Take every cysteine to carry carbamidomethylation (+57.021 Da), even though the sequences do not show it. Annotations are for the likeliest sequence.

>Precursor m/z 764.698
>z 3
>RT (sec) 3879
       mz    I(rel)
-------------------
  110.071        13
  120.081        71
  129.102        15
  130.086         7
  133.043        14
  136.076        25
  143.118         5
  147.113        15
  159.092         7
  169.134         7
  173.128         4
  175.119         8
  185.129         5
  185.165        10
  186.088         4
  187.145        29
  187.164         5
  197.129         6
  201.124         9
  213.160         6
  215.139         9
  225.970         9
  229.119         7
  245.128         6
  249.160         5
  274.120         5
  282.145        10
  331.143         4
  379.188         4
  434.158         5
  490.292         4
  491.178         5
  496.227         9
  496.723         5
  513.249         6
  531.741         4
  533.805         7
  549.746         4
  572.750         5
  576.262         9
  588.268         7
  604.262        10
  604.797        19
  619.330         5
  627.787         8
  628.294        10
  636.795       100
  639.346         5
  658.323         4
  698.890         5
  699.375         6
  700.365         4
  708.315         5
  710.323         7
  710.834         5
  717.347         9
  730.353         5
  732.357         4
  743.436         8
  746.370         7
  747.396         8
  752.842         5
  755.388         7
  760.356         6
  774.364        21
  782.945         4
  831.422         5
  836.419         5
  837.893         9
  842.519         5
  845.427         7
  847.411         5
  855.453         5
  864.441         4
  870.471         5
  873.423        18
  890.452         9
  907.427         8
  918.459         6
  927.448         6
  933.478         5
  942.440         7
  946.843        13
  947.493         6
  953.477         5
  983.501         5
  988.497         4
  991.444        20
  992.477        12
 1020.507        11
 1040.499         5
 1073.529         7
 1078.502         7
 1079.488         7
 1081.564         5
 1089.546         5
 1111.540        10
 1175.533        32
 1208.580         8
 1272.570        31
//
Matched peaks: 147.113 = y1, 708.315 = y5, 991.444 = y7, 496.227 = y7++, 1175.533 = y9, 588.268 = y9++, 1272.570 = y10, 636.795 = y10++, 710.323 = y11++, 331.143 = b3, 491.178 = b4, 604.262 = b5, 717.347 = b6, 774.364 = b7, 873.423 = b8, 1020.507 = b9, 129.102 = y1-H2O, 130.086 = y1-NH3, 576.262 = y4-H2O, 927.448 = y7-CH4SO, 1111.540 = y9-CH4SO, 1208.580 = y10-CH4SO, 604.797 = y10-CH4SO++, 627.787 = y10-H2O++, 628.294 = y10-NH3++, 143.118 = a2, 746.370 = a7, 245.128 = int(FP), 274.120 = int(CI), 282.145 = int(PPS), 110.071 = imm H, 120.081 = imm F, 133.043 = imm C(cam), 136.076 = imm Y, 159.092 = imm W
Sequence: LGCCIIGVFPPSPWNM(ox)YHK
Confidence in the match: 0.99
Next best: none found
PTMs: oxidation on M16
Elemental formula: C105H154N26O26S3
Cleavages seen: 11 of 18
Precursor neutral mass: 2291.072 Da
Order not fixed by the main ion series: L1-C3, P11-S12, P13-W14, N15-H18

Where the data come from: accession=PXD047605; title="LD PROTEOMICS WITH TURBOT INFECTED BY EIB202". The sample material stems from Scophthalmus maximus. Liver homogenised in sucrose buffer, lipid droplets purified by ultracentrifugation and washing, proteins extracted; 4D label-free LC-MS/MS on Q Exactive HF. Experimental condition: material: liver lipid droplets; time: 48 hours post-injection; treatment: PBS injection (control). The proteins were cleaved with trypsin. Tandem mass spectra were obtained on Q Exactive HF by means of HCD fragmentation.